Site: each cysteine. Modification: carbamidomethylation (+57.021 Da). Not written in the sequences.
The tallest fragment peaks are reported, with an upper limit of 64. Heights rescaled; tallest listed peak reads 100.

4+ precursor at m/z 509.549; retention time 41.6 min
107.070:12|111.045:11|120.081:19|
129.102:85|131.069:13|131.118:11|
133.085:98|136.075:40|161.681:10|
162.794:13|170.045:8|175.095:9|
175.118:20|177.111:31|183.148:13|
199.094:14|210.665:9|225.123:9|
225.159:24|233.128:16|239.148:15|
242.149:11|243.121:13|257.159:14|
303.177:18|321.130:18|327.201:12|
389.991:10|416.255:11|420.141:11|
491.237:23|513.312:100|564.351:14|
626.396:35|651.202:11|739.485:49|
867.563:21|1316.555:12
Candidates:
#1 LQKFYIDPYKLLPLQR	confident
Modifications: none
Elemental formula: C99H155N23O23
Calculated mass: 2034.1666 Da
Bonds covered: 9 of 15
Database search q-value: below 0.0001
Source protein: H/ACA ribonucleoprotein complex subunit 1 (GAR1, Q9NY12)
Position in protein: 141-156
Species: Homo sapiens
Annotation:
* 175.118 = y1
* 303.177 = y2
* 416.255 = y3
* 513.312 = y4
* 257.159 = y4^2
* 626.396 = y5
* 739.485 = y6
* 867.563 = y7
* 564.351 = y9^2
* 242.149 = b2
* 225.123 = b2-NH3
* 177.111 = b3-NH3^2
* 120.081 = imm. F
* 136.075 = imm. Y

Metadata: The sample was obtained from Homo sapiens. Sample conditions: treatment: untreated. The protein sample was treated with trypsin for digestion. MS instrument: Orbitrap Exploris 240 | fragmentation: HCD.